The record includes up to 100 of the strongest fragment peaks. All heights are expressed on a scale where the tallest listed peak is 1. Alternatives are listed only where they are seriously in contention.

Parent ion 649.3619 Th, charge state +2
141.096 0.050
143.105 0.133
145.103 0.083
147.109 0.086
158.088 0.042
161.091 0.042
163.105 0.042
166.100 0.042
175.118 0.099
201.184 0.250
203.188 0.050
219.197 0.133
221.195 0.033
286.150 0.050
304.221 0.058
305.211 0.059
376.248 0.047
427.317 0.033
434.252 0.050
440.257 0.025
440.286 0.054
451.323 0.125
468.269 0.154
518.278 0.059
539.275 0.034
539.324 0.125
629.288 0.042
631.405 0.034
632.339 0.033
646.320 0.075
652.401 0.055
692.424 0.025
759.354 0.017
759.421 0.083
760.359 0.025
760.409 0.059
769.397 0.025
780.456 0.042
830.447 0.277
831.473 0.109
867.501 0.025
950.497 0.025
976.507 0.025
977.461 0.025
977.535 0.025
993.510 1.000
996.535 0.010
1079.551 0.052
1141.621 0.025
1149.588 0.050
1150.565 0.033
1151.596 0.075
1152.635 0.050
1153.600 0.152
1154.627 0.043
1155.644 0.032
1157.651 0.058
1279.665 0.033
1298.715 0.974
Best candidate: [iTRAQ8plex]-YALQSQQR [0.99]
Chemical formula: C49[13C]7H92N17[15N]O17
Theoretical neutral mass: 1296.7093 Da
Share of listed intensity explained: 22%
Ions assigned:
y1	175.118
y2-NH3	286.150
cleaved tag	305.211
a1	440.286
b1	468.269
y4	518.278
b2	539.324
y5-NH3	629.288
y5	646.320
b3	652.401
y6	759.421
b4	780.456
y7	830.447
b5	867.501
b6-H2O	977.535

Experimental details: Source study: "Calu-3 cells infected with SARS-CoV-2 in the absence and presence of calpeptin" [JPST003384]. In terms of species, the sample is from Homo sapiens. Sample details: strain: Calu-3; material: cells. Digestion enzyme: trypsin. The instrument in this experiment was TripleTOF 5600.